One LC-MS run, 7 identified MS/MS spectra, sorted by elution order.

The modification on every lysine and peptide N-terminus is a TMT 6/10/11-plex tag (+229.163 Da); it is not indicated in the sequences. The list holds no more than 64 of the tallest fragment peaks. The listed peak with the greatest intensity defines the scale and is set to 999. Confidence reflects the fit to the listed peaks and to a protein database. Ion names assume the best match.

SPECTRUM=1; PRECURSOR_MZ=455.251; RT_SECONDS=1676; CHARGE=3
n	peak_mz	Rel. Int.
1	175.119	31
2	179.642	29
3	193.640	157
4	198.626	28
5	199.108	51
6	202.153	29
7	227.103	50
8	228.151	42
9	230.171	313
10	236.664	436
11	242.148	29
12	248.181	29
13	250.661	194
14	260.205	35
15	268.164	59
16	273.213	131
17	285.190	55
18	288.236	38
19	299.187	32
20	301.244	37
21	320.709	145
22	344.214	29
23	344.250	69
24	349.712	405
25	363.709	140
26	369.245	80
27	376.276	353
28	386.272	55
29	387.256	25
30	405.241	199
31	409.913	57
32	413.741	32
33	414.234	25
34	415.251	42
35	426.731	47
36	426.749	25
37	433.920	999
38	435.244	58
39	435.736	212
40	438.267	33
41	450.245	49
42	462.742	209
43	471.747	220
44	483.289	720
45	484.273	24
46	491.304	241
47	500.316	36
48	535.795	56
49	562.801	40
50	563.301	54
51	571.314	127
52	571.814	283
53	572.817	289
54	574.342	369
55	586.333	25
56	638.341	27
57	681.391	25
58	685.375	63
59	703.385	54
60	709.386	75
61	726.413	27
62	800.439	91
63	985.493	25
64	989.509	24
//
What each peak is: y1 = 376.276 | y2 = 491.304 | y3 = 638.341 | b1 = 386.272 | b1 2+ = 193.640 | b2 = 500.316 | b2 2+ = 250.661 | b3 2+ = 299.187 | b4 = 726.413 | b4 2+ = 363.709 | y3-CH4SO = 574.342 | y4-CH4SO = 703.385 | y5-CH4SO = 800.439 | b2-NH3 = 483.289 | b2-NH3 2+ = 242.148 | b4-NH3 = 709.386 | precursor-CH4SO 3+ = 433.920 | intact tag = 230.171
Peptide call: RNPEM[Oxidation]DK (prob. 0.99)
Bonds covered: 6 of 6

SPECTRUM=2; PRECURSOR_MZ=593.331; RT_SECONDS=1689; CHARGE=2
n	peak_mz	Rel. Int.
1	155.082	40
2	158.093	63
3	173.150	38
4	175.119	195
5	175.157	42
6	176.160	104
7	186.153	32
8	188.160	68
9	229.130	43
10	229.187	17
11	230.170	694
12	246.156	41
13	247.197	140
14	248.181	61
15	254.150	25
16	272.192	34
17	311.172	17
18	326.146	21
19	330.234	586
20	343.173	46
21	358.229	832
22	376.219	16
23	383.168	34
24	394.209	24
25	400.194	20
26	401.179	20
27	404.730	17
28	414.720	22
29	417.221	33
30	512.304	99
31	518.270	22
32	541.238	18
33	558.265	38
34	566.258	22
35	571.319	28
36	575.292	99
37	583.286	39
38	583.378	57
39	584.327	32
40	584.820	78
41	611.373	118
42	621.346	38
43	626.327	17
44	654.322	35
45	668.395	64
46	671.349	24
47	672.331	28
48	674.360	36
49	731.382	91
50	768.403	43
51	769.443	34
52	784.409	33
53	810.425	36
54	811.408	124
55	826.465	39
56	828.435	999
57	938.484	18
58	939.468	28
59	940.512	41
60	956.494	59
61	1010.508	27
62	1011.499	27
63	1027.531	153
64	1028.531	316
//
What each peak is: y1 = 175.119 | y2 = 246.156 | y4 = 417.221 | y5 = 518.270 | y6 = 575.292 | y7 = 674.360 | y8 = 731.382 | y9 = 828.435 | y9 2+ = 414.720 | b1 = 358.229 | b3 = 512.304 | b4 = 611.373 | b5 = 668.395 | b6 = 769.443 | b7 = 826.465 | b8 = 940.512 | y1-NH3 = 158.093 | y2-NH3 = 229.130 | y3-NH3 = 343.173 | y4-NH3 = 400.194 | y6-NH3 = 558.265 | y9-H2O = 810.425 | y9-NH3 = 811.408 | a1 = 330.234 | a4 = 583.378 | precursor-H2O 2+ = 584.327 | precursor-NH3 2+ = 584.820 | int(PG) = 155.082 | int(PGV) = 254.150 | int(PGVG) = 311.172 | intact tag = 230.170
Peptide call: QPGVGTGNAR (prob. 0.99)
Bonds covered: 9 of 9

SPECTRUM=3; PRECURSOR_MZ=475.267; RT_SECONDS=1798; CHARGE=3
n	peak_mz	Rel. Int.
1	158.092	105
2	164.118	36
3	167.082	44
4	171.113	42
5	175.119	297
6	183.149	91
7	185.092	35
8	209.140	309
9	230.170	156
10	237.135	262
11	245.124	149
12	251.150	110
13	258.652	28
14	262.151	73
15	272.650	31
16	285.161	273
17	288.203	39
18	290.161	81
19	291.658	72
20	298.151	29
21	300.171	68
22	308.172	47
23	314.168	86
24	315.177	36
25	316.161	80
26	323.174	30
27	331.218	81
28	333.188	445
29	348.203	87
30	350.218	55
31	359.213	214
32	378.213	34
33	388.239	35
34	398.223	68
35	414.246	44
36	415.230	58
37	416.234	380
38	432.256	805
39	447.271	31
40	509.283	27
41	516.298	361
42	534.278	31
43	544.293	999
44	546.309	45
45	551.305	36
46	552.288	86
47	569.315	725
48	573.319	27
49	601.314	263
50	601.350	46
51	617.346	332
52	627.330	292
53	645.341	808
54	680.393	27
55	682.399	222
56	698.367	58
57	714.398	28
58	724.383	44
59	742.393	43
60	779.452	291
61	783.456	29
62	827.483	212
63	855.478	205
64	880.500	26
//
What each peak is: y1 = 175.119 | y2 = 262.151 | y3 = 333.188 | y4 = 432.256 | y5 = 569.315 | y5 2+ = 285.161 | y6 = 682.399 | y7 = 779.452 | y8 = 880.500 | b1 = 359.213 | b2 = 416.234 | b3 = 544.293 | b4 = 645.341 | b5 = 742.393 | b6 = 855.478 | b8 2+ = 546.309 | y1-NH3 = 158.092 | y2-NH3 = 245.124 | y3-H2O = 315.177 | y3-NH3 = 316.161 | y4-H2O = 414.246 | y4-NH3 = 415.230 | y5-H2O = 551.305 | y5-NH3 = 552.288 | b2-H2O = 398.223 | b4-H2O = 627.330 | b5-H2O = 724.383 | a1 = 331.218 | a2 = 388.239 | a3 = 516.298 | a4 = 617.346 | a5 = 714.398 | a6 = 827.483 | int(VA) = 171.113 | int(HV-CO) = 209.140 | int(HV) = 237.135 | int(LH) = 251.150 | int(HVA) = 308.172 | int(PLH) = 348.203 | int(LHV) = 350.218 | int(PLHV) = 447.271 | intact tag = 230.170
Peptide call: EGQTPLHVASR (prob. 0.99)
Bonds covered: 10 of 10

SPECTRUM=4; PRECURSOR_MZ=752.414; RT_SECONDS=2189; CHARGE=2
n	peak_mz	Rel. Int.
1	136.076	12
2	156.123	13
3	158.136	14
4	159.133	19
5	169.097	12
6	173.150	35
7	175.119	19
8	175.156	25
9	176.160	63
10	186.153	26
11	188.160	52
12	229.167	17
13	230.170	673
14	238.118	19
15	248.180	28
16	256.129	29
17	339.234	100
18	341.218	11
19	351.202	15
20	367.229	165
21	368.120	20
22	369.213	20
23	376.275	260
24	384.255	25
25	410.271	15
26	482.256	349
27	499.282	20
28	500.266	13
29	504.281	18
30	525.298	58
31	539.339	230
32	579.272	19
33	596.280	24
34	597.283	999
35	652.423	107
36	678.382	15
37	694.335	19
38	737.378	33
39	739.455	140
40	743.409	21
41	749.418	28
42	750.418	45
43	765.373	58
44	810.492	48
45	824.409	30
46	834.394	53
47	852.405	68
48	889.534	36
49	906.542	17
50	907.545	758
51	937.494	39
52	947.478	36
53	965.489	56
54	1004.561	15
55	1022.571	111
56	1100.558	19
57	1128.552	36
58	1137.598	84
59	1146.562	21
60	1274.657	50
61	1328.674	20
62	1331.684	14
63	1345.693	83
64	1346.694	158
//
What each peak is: y1 = 376.275 | y2 = 539.339 | y3 = 652.423 | y4 = 739.455 | y5 = 810.492 | y6 = 907.545 | y7 = 1022.571 | y8 = 1137.598 | b1 = 367.229 | b2 = 482.256 | b3 = 597.283 | b4 = 694.335 | b5 = 765.373 | b6 = 852.405 | b7 = 965.489 | b8 = 1128.552 | y6-H2O = 889.534 | y7-H2O = 1004.561 | b3-H2O = 579.272 | b6-H2O = 834.394 | b7-H2O = 947.478 | a1 = 339.234 | a5 = 737.378 | a6 = 824.409 | a7 = 937.494 | a8 = 1100.558 | precursor-H2O 2+ = 743.409 | int(PA) = 169.097 | int(PAS-H2O) = 238.118 | int(PAS) = 256.129 | int(PASL) = 369.213 | imm Y = 136.076 | intact tag = 230.170
Peptide call: HDDPASLYK (prob. 0.99)
Bonds covered: 8 of 8

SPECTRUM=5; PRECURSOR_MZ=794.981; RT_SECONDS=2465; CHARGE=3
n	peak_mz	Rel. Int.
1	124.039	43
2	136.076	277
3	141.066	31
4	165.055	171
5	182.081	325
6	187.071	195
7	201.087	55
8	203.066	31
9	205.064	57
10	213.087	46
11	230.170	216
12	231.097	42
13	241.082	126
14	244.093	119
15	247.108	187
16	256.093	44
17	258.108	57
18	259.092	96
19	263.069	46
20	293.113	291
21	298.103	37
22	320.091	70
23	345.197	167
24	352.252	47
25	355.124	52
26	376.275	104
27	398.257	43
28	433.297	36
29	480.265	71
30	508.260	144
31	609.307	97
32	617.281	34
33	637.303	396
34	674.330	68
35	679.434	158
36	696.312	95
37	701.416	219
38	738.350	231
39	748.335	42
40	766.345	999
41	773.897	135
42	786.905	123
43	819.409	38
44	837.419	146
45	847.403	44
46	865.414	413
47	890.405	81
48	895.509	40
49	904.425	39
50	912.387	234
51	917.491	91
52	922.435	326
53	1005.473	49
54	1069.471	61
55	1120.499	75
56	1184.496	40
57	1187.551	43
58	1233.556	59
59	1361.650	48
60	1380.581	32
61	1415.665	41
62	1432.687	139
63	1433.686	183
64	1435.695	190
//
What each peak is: y1 = 182.081 | b1 = 345.197 | b2 = 508.260 | b3 = 637.303 | b4 = 766.345 | b5 = 865.414 | b6 = 922.435 | b7 = 1069.471 | b8 = 1184.496 | y2-H2O = 293.113 | b4-H2O = 748.335 | b5-H2O = 847.403 | b6-H2O = 904.425 | b7-CH4SO = 1005.473 | b8-CH4SO = 1120.499 | a2 = 480.265 | a3 = 609.307 | a4 = 738.350 | a5 = 837.419 | int(GE) = 187.071 | int(AE) = 201.087 | int(DS) = 203.066 | int(GM[Oxidation]) = 205.064 | int(EE-CO) = 231.097 | int(EE-H2O) = 241.082 | int(GEG) = 244.093 | int(EGA) = 258.108 | int(EE) = 259.092 | int(M[Oxidation]D) = 263.069 | int(GM[Oxidation]D) = 320.091 | imm Y = 136.076 | intact tag = 230.170
Peptide call: DYEEVGM[Oxidation]DSGDGEGEGAEEY (prob. 0.90)
Bonds covered: 9 of 19

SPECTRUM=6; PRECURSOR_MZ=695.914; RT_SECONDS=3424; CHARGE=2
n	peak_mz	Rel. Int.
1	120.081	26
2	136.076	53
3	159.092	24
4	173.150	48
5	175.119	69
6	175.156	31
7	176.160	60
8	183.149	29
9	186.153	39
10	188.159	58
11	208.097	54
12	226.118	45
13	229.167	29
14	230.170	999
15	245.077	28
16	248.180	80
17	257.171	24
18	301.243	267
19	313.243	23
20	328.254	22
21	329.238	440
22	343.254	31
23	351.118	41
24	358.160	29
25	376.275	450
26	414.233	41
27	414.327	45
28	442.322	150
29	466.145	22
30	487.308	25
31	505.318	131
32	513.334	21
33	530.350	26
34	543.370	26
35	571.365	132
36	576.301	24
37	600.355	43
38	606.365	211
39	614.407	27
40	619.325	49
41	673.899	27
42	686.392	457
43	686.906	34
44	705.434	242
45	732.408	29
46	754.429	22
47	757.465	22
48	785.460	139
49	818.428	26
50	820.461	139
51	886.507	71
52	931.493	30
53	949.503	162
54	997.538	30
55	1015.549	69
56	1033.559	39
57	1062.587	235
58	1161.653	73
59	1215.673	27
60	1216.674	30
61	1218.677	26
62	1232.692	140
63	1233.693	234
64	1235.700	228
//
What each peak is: y1 = 376.275 | y2 = 505.318 | y3 = 606.365 | y4 = 705.434 | y5 = 820.461 | y6 = 949.503 | y7 = 1062.587 | b1 = 329.238 | b2 = 442.322 | b3 = 571.365 | b4 = 686.392 | b5 = 785.460 | b6 = 886.507 | b7 = 1015.549 | y2-H2O = 487.308 | y6-H2O = 931.493 | b7-H2O = 997.538 | a1 = 301.243 | a2 = 414.327 | a3 = 543.370 | a5 = 757.465 | precursor-H2O 2+ = 686.906 | int(ED) = 245.077 | int(IED) = 358.160 | intact tag = 230.170
Peptide call: VIEDVTEK (prob. 0.99)
Bonds covered: 7 of 7

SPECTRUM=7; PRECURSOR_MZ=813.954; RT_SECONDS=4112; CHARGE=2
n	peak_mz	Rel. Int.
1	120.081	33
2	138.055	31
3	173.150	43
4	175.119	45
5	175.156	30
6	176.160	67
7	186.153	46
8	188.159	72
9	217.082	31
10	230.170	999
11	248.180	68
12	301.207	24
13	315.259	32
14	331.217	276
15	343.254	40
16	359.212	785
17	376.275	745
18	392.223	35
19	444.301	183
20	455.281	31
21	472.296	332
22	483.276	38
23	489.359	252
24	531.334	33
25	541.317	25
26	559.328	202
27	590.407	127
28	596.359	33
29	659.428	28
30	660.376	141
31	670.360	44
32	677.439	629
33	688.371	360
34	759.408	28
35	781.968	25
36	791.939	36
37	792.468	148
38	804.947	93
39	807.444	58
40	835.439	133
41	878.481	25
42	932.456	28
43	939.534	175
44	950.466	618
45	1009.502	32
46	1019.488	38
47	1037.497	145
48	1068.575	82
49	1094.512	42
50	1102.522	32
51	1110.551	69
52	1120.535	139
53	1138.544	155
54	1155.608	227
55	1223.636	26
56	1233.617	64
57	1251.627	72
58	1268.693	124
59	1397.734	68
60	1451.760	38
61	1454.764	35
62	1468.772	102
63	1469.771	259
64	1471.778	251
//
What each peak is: y1 = 376.275 | y2 = 489.359 | y3 = 590.407 | y4 = 677.439 | y5 = 792.468 | y6 = 939.534 | y7 = 1068.575 | y8 = 1155.608 | y9 = 1268.693 | b1 = 359.212 | b2 = 472.296 | b3 = 559.328 | b4 = 688.371 | b5 = 835.439 | b6 = 950.466 | b7 = 1037.497 | b8 = 1138.544 | b9 = 1251.627 | y4-H2O = 659.428 | b3-H2O = 541.317 | b4-H2O = 670.360 | b6-H2O = 932.456 | b7-H2O = 1019.488 | b8-H2O = 1120.535 | b9-H2O = 1233.617 | a1 = 331.217 | a2 = 444.301 | a3 = 531.334 | a4 = 660.376 | a5 = 807.444 | a7 = 1009.502 | a8 = 1110.551 | a9 = 1223.636 | precursor-H2O 2+ = 804.947 | int(SE) = 217.082 | imm F = 120.081 | intact tag = 230.170
Peptide call: EISEFDSTIK (prob. 0.99)
Bonds covered: 9 of 9

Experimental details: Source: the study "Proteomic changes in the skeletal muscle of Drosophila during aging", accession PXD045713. Source species: Drosophila melanogaster. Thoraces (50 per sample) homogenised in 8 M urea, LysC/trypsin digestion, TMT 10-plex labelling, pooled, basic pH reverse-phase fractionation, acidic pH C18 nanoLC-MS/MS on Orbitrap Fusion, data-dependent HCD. Experimental condition: run type: fraction series; strain: w1118; material: thorax (skeletal muscle), male; mixed conditions: age 1 week and 8 weeks; fraction: 8. Proteins were subjected to digestion with trypsin. Fragmentation was carried out by HCD, with Orbitrap Fusion as the instrument.